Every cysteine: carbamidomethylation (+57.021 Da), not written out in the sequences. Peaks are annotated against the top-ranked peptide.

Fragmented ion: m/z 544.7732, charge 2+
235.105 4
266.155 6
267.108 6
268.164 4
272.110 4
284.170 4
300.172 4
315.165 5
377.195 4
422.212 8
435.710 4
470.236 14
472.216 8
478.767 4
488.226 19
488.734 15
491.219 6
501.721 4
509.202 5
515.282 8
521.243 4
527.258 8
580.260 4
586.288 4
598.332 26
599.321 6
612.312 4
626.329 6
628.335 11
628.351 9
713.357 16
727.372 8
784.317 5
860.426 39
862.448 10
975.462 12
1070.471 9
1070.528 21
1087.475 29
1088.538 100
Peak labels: 284.170 y2 | 315.165 internal KGE | 470.236 y4 | 488.226 y8++ | 491.219 b4 | 598.332 y5 | 713.357 y6 | 860.426 y7 | 975.462 y8 | 1088.538 parent
Putative peptide: LDFDKGEHK - secure
Modifications: none; Elemental formula: C48H73N13O16; Calculated monoisotopic mass: 1087.5298 Da; Error: +1.9 ppm; Explained intensity: 51%; Bond coverage: 6 of 8; Species: Caulobacter vibrioides; Precursor neutral mass: 1087.532 Da; Specificity: one end was not made by the enzyme; Order not fixed by the main ion series: G6-E7, H8-K9

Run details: The analysed material came from Caulobacter vibrioides NA1000. Sample conditions: strain: NA1000; material: whole cells. For digestion, trypsin was used. Which instrument? timsTOF Pro.